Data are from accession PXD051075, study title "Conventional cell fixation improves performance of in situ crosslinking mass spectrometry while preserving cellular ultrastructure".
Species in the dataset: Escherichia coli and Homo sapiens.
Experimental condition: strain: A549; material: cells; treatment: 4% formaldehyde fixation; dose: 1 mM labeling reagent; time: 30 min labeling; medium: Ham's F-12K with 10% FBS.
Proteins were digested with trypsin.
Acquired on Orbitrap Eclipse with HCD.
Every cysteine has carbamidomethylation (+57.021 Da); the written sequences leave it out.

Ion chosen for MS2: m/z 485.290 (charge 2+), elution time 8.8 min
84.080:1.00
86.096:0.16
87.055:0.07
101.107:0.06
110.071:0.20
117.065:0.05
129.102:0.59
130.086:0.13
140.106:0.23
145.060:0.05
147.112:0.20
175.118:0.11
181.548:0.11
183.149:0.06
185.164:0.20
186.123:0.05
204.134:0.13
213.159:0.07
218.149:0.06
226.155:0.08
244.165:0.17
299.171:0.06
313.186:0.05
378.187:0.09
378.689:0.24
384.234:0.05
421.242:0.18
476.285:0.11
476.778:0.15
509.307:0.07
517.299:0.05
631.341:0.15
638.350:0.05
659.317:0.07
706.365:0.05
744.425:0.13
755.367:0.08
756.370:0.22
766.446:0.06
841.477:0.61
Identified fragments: 84.080 is immonium K-NH3, 86.096 is immonium L/I, 87.055 is immonium N, 101.107 is a1, 129.102 is y1-H2O, 130.086 is y1-NH3, 147.112 is y1, 186.123 is y2-H2O, 204.134 is y2, 226.155 is b2, 421.242 is y7++, 476.285 is parent-H2O++, 476.778 is parent-NH3++, 509.307 is int(PLNK(prop)), 517.299 is y4, 631.341 is y5, 638.350 is int(PLNK(prop)E), 744.425 is y6, 766.446 is b6, 841.477 is y7
Ranked matches:
1) KPLNK(prop)EGK [strong, 85%]
Mods: propionylation on K5
Molecular formula: C43H76N12O13
Theoretical neutral mass: 968.5655 Da
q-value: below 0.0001
Source protein: Small ribosomal subunit protein eS6 (RPS6, P62753)
Position in protein: 160-167
Taxon: Homo sapiens